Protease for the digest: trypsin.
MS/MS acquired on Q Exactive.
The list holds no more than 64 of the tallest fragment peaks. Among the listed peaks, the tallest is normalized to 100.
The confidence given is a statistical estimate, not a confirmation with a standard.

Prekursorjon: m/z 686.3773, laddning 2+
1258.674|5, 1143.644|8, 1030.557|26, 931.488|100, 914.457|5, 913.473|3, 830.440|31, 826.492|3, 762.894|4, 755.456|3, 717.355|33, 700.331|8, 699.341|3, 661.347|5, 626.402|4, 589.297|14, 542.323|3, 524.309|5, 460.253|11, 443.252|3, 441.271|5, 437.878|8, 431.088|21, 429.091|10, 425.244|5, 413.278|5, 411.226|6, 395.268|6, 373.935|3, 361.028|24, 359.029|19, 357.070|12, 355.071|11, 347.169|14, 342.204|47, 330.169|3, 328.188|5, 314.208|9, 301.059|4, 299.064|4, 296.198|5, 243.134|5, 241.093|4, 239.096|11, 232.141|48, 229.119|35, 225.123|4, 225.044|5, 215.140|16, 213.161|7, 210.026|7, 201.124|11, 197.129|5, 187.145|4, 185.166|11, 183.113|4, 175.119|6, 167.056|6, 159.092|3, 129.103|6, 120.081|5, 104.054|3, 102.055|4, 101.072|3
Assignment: LDLVTLQELN[Deamidated]GR - confident
Mods: deamidation on N10; Monoisotopic mass: 1370.7405 Da; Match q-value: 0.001; Order taken from the database: none
Peaks accounted for: 101.072 [imm(Q)], 102.055 [imm(E)], 175.119 [y1], 185.166 [int. LV-28], 187.145 [int. TL-28], 197.129 [int. TL-18], 201.124 [a2], 213.161 [int. LV], 215.140 [int. TL], 225.123 [int. EL-18], 229.119 [b2], 232.141 [y2], 243.134 [int. EL], 314.208 [a3], 328.188 [int. DLV], 342.204 [b3], 347.169 [y3], 413.278 [a4], 441.271 [b4], 460.253 [y4], 524.309 [b5-18], 542.323 [b5], 589.297 [y5], 699.341 [y6-18], 700.331 [y6-17], 717.355 [y6], 830.440 [y7], 913.473 [y8-18], 914.457 [y8-17], 931.488 [y8], 1030.557 [y9], 1143.644 [y10], 1258.674 [y11]